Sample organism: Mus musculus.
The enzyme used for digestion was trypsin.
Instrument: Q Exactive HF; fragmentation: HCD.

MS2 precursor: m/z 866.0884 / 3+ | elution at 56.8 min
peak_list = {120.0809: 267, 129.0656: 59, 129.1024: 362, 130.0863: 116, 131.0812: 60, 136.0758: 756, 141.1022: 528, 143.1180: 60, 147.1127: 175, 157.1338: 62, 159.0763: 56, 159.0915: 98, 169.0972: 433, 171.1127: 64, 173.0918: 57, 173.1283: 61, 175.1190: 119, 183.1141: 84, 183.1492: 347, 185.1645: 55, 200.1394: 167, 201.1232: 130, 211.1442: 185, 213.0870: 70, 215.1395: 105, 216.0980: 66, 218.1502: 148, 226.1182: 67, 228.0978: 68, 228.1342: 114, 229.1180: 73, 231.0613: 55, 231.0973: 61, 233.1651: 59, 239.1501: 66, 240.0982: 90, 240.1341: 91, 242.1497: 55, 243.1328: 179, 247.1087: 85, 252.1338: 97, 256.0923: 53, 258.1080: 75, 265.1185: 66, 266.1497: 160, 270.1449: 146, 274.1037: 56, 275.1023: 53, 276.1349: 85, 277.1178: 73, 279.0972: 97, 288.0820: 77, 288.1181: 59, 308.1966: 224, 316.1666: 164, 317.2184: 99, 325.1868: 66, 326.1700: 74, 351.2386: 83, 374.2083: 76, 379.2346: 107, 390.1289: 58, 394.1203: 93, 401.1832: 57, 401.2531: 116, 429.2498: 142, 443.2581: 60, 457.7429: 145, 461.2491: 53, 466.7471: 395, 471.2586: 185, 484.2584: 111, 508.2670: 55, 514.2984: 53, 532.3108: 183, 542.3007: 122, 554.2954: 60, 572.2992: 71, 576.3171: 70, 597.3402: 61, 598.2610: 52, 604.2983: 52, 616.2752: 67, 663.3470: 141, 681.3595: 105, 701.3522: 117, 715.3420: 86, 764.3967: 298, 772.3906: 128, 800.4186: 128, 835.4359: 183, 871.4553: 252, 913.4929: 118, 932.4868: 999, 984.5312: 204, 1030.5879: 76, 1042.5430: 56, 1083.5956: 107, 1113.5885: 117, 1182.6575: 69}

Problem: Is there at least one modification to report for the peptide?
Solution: No reportable modification.

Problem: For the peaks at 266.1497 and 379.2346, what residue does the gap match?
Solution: Observed difference: 113.0849. Matching residue: leucine or isoleucine (L/I). Residue mass: 113.0841.

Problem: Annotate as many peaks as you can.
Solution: y1 147.1127, y2 218.1502, y3 317.2184, y5 532.3108, y6 663.3470, y7 764.3967, y8 835.4359, y9 932.4868, y9^2 466.7471, b2 169.0972, b3 266.1497, b4 379.2346, b5 542.3007, b7 772.3906, b8 871.4553, b9 984.5312, b10 1113.5885, y1-H2O 129.1024, y1-NH3 130.0863, y2-H2O 200.1394, y2-NH3 201.1232, y5-H2O 514.2984, y9-H2O^2 457.7429, y10-H2O^2 508.2670, a2 141.1022, a4 351.2386, int GT-CO 131.0812, int VA-CO 143.1180, int GT 159.0763, int VA 171.1127, int AT 173.0918, int PI-CO 183.1492, int PI 211.1442, int TE-H2O 213.0870, int LE-CO 215.1395, int SQ 216.0980, int QV 228.1342, int EV 229.1180, int DD 231.0613, int TE 231.0973, int LE 243.1328, int YT-H2O 247.1087, int TPA-H2O 252.1338, int DGT-H2O 256.0923, int YT 265.1185, int TPA 270.1449, int DGT 274.1037, int YD 279.0972, int DDG 288.0820, int PPI 308.1966, int PIY 374.2083, int PATM 401.1832, int PPIY 471.2586, int PIYTE 604.2983, int PATMSQ 616.2752, int PPIYTE 701.3522, imm. Y 136.0758

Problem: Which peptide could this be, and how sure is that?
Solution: APPIYTEVLEYDDGTPATMSQVAK, almost certain

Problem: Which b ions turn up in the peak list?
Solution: b2, b3, b4, b5, b7, b8, b9 and b10.

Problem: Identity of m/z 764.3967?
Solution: The peak at m/z 764.3967 is y7: the last 7 residues (TMSQVAK), charge 1+.